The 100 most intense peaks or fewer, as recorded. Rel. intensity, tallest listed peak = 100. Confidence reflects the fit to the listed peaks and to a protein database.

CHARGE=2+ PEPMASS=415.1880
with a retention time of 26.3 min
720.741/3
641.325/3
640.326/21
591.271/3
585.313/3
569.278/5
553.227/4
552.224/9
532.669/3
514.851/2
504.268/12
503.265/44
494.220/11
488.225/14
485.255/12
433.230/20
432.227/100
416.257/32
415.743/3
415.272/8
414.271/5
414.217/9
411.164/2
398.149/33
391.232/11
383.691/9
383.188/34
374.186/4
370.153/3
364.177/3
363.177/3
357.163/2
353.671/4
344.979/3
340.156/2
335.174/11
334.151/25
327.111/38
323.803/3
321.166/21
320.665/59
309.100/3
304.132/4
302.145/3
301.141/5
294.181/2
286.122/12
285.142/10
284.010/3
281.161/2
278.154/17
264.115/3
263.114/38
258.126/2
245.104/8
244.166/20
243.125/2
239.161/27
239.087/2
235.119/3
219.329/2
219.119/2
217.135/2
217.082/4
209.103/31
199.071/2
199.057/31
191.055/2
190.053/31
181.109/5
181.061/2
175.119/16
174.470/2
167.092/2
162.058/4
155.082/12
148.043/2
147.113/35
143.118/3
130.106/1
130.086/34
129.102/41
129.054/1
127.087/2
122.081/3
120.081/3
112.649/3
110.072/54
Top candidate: [+42.0106]-M[+15.9949]HAPGMK
Posterior probability: 99%
Modified residues: acetylation on the N-terminus and oxidation on M1
Chemical formula: C34H56N10O10S2
Calculated mass: 828.3622 Da
Share of listed intensity explained: 73%
Bond coverage: 6 of 6
Source protein: FMR1-interacting protein NUFIP1 (NUFIP1, Q9UHK0)
Species: Homo sapiens
Neutral mass: 828.361 Da
Identified fragments: 432.227 (y4); 320.665 (y6^2); 110.072 (H immonium); 503.265 (y5); 129.102 (y1-H2O); 263.114 (b2-CH4SO); 327.111 (b2); 147.113 (y1); 383.188 (prec-CH4SO^2); 130.086 (y1-NH3); 398.149 (b3); 190.053 (b1); 209.103 (internal HA); 334.151 (b3-CH4SO); 640.326 (y6); 321.166 (y6^2 M+1); 433.230 (y4 M+1); 278.154 (y2); 488.225 (b5-CH4SO); 286.122 (internal PGM); 504.268 (y5 M+1); 155.082 (internal PG); 335.174 (y3); 383.691 (prec-CH4SO^2 M+1); 552.224 (b5); 414.217 (y4-H2O); 181.109 (internal HA-CO); 162.058 (a1); 553.227 (b5 M+1); 363.177 (internal HAPG); 264.115 (b2-CH4SO M+1); 370.153 (a3); 641.325 (y6 M+1); 309.100 (b2-H2O); 127.087 (internal PG-CO); 191.055 (b1 M+1); 130.106 (y1-H2O M+1)

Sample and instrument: This sample is of Homo sapiens origin. Fragmentation type: HCD.